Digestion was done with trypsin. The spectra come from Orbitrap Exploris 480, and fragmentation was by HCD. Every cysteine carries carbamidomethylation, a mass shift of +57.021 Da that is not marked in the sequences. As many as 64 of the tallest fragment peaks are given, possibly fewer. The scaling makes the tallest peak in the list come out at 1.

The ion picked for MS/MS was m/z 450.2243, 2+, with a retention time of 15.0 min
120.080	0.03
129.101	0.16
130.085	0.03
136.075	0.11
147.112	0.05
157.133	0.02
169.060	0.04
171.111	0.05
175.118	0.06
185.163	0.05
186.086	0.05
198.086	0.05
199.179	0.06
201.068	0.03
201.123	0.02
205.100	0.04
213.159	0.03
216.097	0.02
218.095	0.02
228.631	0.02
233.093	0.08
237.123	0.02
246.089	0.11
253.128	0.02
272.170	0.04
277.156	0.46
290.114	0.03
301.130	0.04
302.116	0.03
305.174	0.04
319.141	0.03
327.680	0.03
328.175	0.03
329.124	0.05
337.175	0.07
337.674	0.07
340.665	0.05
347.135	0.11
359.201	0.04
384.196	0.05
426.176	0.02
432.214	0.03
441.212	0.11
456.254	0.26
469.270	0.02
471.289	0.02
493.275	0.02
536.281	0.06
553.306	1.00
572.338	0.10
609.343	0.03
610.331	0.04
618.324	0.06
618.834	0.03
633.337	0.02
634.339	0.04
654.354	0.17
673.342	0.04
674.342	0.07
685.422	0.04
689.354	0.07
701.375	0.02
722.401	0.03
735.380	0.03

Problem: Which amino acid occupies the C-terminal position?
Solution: That is arginine (R).

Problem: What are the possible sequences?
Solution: GGMTPPSPR [0.99]

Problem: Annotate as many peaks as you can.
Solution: [(175.118, "y1"), (205.100, "internal-MT-CO"), (218.095, "a3"), (228.631, "y4++"), (233.093, "internal-MT"), (246.089, "b3"), (272.170, "y2"), (277.156, "y5++"), (290.114, "internal-GMT"), (319.141, "a4"), (327.680, "y6++"), (329.124, "b4-H2O"), (347.135, "b4"), (359.201, "y3"), (384.196, "y7-H2O++"), (426.176, "b5-H2O"), (441.212, "precursor-H2O++"), (456.254, "y4"), (536.281, "y5-NH3"), (553.306, "y5"), (654.354, "y6")]

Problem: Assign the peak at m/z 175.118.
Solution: Identity of m/z 175.118: y1 - the last residue (R), charge 1+.

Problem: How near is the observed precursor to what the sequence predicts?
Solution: Theoretical m/z 450.2238; mass error +1.1 ppm.

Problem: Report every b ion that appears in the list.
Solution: b3 and b4.

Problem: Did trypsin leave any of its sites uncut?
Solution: Zero missed sites.